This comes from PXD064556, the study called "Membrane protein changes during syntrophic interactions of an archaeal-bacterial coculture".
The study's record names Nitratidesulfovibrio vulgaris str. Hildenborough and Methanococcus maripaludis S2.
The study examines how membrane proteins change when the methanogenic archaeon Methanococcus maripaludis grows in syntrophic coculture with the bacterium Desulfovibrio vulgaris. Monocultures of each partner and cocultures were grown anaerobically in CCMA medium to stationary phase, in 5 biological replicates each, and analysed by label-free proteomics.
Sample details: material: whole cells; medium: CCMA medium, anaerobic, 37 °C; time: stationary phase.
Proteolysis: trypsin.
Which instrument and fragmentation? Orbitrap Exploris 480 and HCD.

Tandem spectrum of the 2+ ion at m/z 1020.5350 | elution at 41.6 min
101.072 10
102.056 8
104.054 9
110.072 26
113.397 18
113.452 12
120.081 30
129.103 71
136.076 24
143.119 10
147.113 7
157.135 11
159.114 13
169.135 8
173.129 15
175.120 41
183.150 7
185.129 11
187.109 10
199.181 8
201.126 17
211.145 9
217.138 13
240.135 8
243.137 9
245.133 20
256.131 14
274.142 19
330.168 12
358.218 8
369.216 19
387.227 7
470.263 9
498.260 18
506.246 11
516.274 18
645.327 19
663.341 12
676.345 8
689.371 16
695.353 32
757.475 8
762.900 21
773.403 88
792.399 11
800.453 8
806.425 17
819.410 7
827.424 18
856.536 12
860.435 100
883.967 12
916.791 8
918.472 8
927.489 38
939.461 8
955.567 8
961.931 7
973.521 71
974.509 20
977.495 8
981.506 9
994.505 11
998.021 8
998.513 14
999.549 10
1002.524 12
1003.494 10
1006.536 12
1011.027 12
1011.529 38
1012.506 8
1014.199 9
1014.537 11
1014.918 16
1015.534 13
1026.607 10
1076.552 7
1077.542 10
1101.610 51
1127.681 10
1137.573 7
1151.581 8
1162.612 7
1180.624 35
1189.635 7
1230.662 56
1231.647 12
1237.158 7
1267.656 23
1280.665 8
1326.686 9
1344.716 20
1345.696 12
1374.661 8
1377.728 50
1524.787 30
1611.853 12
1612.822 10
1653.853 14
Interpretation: SVSLEFFEKLSPGLAMER 99%
Modified residues: none | Chemical formula: C92H146N22O28S | Explained intensity: 59% | Backbone bonds with an ion: 13 of 17 | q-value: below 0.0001 | Source protein: Peptidase, M24 family (DVU_0296, Q72FB8) | Species: Nitratidesulfovibrio vulgaris | Measured neutral mass: 2039.055 Da | Order taken from the database: S1-V2, G13-L14, A15-E17
What each peak is: E immonium (102.06), M immonium (104.05), F immonium (120.08), int(LA-CO) (157.14), a2 (159.11), int(SL-CO) (173.13), y1 (175.12), int(LA) (185.13), b2 (187.11), int(SL) (201.13), int(LE) (243.14), b3-H2O (256.13), b3 (274.14), int(SLE) (330.17), b4-H2O (369.22), b4 (387.23), b5-H2O (498.26), y4 (506.25), b5 (516.27), b6-H2O (645.33), b6 (663.34), y6 (676.35), y12(2+) (689.37), y13(2+) (762.90), y7 (773.40), b7-H2O (792.40), y14(2+) (827.42), y8 (860.44), y15(2+) (883.97), y16-H2O(2+) (918.47), y16(2+) (927.49), b8 (939.46), y9 (973.52), precursor-H2O(2+) (1011.53), y10 (1101.61), b10-H2O (1162.61), b10 (1180.62), y11 (1230.66), b11 (1267.66), y12 (1377.73), y13 (1524.79), y14 (1653.85)